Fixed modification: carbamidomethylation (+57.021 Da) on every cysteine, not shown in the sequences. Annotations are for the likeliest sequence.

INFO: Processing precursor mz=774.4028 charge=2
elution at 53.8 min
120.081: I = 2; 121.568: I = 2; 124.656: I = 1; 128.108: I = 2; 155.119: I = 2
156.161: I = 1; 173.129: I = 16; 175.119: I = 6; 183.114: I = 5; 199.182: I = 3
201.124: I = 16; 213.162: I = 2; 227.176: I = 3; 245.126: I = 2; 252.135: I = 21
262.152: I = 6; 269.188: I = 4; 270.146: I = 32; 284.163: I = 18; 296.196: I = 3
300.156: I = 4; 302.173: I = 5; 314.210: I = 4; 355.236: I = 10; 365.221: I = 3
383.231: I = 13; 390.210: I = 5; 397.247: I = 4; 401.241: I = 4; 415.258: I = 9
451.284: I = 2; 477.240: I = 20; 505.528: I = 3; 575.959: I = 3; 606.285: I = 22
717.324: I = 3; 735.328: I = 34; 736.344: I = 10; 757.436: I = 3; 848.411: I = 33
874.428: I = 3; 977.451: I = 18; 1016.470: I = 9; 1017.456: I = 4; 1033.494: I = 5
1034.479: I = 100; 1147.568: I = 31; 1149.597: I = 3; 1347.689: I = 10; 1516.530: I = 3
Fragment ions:
* 1034.479 = y9
* 735.328 = y6
* 848.411 = y7
* 270.146 = b3-H2O
* 1147.568 = y10
* 606.285 = y5
* 477.240 = y4
* 284.163 = internal TSL-H2O
* 977.451 = y8
* 173.129 = a2
* 201.124 = b2
* 383.231 = b4-H2O
* 1347.689 = y12
* 1016.470 = y9-H2O
* 415.258 = internal TSLL
* 175.119 = y1
* 262.152 = y2
* 390.210 = y3
* 183.114 = b2-H2O
* 302.173 = internal TSL
* 401.241 = b4
* 314.210 = internal SLL
* 1017.456 = y9-NH3
* 300.156 = internal LGE
* 199.182 = internal LL-CO
* 296.196 = internal SLL-H2O
* 717.324 = y6-H2O
* 227.176 = internal LL
* 245.126 = y2-NH3
Rank 1: VTSLLGELQ(deam)ESQSR - 99%
PTMs: deamidation on Q9 | Chemical formula: C64H110N18O26 | Theoretical neutral mass: 1546.7839 Da | Mass error: +4.6 ppm | Bond coverage: 11 of 13 | Protein: NF-kappa-B essential modulator (IKBKG, Q9Y6K9) | Protein positions: 146-159 | Organism: Homo sapiens | Observed mass: 1546.791 Da | Residues the ladder does not order: V1-T2, S3-L4

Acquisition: Sampled organism(s): Homo sapiens. The data were collected using HCD fragmentation.